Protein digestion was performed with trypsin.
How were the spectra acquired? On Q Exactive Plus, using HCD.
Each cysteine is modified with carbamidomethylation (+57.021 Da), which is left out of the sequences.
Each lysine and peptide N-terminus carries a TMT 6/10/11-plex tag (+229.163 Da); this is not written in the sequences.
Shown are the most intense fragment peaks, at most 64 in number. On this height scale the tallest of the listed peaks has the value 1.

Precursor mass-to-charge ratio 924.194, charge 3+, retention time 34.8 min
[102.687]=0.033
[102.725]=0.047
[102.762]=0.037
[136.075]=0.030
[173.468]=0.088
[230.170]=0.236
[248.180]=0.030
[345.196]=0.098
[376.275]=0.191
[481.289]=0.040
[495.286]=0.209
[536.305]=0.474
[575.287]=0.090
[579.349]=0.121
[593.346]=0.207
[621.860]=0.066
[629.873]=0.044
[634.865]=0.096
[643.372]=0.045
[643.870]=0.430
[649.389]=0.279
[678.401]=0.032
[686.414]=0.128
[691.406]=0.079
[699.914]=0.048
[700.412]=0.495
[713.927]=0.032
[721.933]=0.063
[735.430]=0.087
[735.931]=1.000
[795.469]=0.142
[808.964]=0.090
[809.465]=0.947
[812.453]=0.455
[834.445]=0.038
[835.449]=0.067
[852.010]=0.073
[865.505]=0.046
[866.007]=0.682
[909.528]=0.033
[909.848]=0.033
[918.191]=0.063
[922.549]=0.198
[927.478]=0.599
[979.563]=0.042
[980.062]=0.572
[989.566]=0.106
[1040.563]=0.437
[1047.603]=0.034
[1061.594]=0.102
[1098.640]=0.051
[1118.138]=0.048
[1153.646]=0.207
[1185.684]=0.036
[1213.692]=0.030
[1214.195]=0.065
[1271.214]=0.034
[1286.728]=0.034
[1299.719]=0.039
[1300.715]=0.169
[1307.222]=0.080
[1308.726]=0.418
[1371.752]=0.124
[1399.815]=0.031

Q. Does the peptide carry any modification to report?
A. No modification to report.

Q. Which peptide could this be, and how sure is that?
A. DTEGKPVTIAFLIDYICK [0.99]

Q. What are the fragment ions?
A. 376.28 [y1], 536.31 [y2], 649.39 [y3], 812.45 [y4], 927.48 [y5], 1040.56 [y6], 1153.65 [y7], 1300.72 [y8], 1371.75 [y9], 1098.64 [y15++], 1213.69 [y17++], 345.20 [b1], 575.29 [b3], 989.57 [b5], 495.29 [b5++], 1185.68 [b7], 593.35 [b7++], 1286.73 [b8], 643.87 [b8++], 1399.82 [b9], 700.41 [b9++], 735.93 [b10++], 809.47 [b11++], 866.01 [b12++], 922.55 [b13++], 980.06 [b14++], 1061.59 [b15++], 1118.14 [b16++], 634.87 [b8-H2O++], 691.41 [b9-H2O++], 918.19 [parent-H2O+++], 136.08 [immonium Y], 230.17 [tag ion], 1214.20 [y17++ iso1]

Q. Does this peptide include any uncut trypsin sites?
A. The peptide contains none.